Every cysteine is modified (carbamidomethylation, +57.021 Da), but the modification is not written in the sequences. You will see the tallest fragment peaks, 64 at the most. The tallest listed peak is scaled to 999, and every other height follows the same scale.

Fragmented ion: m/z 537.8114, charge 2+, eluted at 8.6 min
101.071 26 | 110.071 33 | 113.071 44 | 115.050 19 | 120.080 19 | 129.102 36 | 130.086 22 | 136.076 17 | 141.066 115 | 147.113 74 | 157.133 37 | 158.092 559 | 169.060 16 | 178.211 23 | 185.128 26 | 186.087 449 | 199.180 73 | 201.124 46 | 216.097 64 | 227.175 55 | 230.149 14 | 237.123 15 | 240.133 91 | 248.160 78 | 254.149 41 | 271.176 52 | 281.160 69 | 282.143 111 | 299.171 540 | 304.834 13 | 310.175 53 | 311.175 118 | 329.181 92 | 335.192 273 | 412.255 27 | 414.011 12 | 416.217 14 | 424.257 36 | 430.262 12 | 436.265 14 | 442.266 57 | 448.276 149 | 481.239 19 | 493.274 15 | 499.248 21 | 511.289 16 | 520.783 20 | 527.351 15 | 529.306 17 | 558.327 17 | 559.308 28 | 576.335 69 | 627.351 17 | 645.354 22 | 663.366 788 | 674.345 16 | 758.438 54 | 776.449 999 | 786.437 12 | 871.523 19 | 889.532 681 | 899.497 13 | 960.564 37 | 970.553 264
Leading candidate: NALISQVTTK
Probability correct: 0.75
Not ruled out: anything else (prob. 0.25)
Assigned peaks: 776.449 -> y7; 663.366 -> y6; 889.532 -> y8; 158.092 -> a2; 299.171 -> b3; 186.087 -> b2; 448.276 -> y4; 282.143 -> b3-17; 329.181 -> internal ISQ; 248.160 -> y2; 147.113 -> y1; 199.180 -> internal LI-28; 576.335 -> y5; 281.160 -> b3-18; 216.097 -> internal SQ; 442.266 -> internal LISQ; 227.175 -> internal LI; 758.438 -> y7-18; 271.176 -> a3; 201.124 -> internal IS; 960.564 -> y9; 157.133 -> internal AL-28; 129.102 -> y1-18; 559.308 -> y5-17; 412.255 -> b4; 101.071 -> Imm-Q; 185.128 -> internal AL; 645.354 -> y6-18; 130.086 -> y1-17; 871.523 -> y8-18; 627.351 -> b6; 558.327 -> y5-18; 169.060 -> b2-17; 230.149 -> y2-18; 436.265 -> y8-18^2; 430.262 -> y4-18

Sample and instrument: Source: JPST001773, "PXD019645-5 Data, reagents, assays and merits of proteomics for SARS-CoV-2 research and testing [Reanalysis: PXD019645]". Protease: trypsin. The mass spectrometer was Orbitrap Fusion Lumos.